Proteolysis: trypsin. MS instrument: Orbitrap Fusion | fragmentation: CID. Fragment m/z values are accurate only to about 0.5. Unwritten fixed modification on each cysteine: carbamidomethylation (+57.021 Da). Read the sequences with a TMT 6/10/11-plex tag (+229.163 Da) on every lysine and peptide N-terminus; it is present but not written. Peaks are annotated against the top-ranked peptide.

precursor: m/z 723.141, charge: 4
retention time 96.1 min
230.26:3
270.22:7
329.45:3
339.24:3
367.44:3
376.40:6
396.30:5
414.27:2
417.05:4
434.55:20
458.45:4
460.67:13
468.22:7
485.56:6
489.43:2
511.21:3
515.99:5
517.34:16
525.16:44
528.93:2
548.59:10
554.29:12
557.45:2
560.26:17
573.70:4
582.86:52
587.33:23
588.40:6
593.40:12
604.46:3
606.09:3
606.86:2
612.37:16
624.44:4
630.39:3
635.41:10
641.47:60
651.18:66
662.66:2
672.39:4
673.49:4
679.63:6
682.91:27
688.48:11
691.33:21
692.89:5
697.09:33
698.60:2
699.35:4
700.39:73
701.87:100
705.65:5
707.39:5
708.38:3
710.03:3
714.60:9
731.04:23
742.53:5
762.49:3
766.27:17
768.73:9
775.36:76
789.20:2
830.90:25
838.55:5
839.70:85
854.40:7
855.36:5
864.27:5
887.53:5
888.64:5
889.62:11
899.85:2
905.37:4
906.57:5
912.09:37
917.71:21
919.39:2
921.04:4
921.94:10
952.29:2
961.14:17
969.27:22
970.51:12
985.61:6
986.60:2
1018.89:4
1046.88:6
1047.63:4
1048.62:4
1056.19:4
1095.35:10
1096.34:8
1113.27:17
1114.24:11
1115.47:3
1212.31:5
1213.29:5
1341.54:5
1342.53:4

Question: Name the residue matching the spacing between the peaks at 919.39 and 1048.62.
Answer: Observed 129.23, residue mass 129.04, matched to glutamate (E).

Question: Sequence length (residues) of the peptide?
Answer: Length: 20 residues.

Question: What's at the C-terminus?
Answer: Lysine, symbol K.

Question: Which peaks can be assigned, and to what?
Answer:
525.16: y5^2
560.26: y10^3
587.33: b3
588.40: b3+i
641.47: y13^3
651.18: y7^2
700.39: b4
701.87: y8^2
731.04: y16^3
768.73: y17^3
775.36: y9^2
830.90: y10-NH3^2 or y10-H2O^2
839.70: y10^2
854.40: b6
855.36: b6+i
917.71: y12^2
919.39: y4
961.14: y13^2
969.27: b7
1048.62: y5
1095.35: b9-H2O or y16^2
1113.27: b9
1114.24: b9+i
1341.54: b11
1342.53: b11+i

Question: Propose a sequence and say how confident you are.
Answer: VEELPGDSGVEFTHDESVKK (0.99)

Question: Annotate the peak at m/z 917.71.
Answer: m/z 917.71 is labelled y12^2, which refers to the last 12 residues (GVEFTHDESVKK), charge 2+.

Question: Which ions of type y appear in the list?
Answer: y4, y5, y7, y8, y9, y10, y12, y13, y16 and y17.

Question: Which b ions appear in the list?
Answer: b3, b4, b6, b7, b9 and b11.

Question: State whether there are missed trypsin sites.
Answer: Uncut after K19; total 1.